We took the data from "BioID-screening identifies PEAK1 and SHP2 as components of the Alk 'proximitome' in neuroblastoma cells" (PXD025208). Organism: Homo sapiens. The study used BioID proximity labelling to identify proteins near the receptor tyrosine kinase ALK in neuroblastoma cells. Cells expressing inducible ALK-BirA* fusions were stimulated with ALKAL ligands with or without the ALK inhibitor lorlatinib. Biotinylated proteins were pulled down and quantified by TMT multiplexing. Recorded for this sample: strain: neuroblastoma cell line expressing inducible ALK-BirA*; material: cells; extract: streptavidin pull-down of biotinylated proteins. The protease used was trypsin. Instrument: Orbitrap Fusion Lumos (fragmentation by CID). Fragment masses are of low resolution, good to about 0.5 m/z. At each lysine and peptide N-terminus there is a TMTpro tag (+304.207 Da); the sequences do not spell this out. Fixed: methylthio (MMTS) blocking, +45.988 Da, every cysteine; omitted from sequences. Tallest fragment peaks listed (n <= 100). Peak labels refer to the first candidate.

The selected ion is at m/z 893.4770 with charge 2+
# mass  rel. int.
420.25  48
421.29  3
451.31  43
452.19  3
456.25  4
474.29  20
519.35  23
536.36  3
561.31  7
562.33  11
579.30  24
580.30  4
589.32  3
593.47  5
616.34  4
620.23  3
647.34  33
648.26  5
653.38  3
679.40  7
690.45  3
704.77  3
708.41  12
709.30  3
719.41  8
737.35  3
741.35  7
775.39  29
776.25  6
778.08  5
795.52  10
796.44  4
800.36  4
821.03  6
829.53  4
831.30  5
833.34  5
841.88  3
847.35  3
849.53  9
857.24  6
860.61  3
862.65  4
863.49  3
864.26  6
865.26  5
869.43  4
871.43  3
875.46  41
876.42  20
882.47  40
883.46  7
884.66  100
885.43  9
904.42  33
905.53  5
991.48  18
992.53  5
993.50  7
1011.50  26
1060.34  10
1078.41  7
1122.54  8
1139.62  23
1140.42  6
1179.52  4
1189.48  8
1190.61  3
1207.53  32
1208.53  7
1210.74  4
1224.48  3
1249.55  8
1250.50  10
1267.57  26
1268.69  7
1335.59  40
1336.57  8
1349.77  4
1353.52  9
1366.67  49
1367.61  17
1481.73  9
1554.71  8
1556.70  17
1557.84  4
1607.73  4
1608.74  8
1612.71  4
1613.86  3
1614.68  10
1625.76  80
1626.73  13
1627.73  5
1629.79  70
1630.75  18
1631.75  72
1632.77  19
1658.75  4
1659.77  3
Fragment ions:
mz,ion
451.31,y1 +K
579.30,y2 +Q
708.41,y3 +E
795.52,y4 +S
882.47,y5 +S
1011.50,y6 +E
1139.62,y7 +Q
1267.57,y8 +Q
1366.67,y9 +V
420.25,b1 +D
519.35,b2 +V
647.34,b3 +Q
775.39,b4 +Q
904.42,b5 +E
991.48,b6 +S
1078.41,b7 +S
1207.53,b8 +E
1335.59,b9 +Q
562.33,y2-NH3
690.45,y3-H2O
993.50,y6-H2O
1122.54,y7-NH3
1249.55,y8-H2O
1250.50,y8-NH3
1189.48,b8-H2O
1179.52,a8
884.66,precursor-H2O^2
421.29,b1 M+1
452.19,y1 M+1
580.30,y2 M+1
648.26,b3 M+1
709.30,y3 M+1
776.25,b4 M+1
796.44,y4 M+1
883.46,y5 M+1
905.53,b5 M+1
992.53,b6 M+1
1208.53,b8 M+1
1268.69,y8 M+1
1336.57,b9 M+1
1367.61,y9 M+1
Likeliest peptide: DVQQESSEQK
Probability correct: 99%
Elemental formula: C62[13C]14H126N16[15N]4O28
Bonds covered: 9 of 9
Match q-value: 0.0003
From protein: Biorientation of chromosomes in cell division protein 1-like 1 (BOD1L1, Q8NFC6)
Order taken from the database: none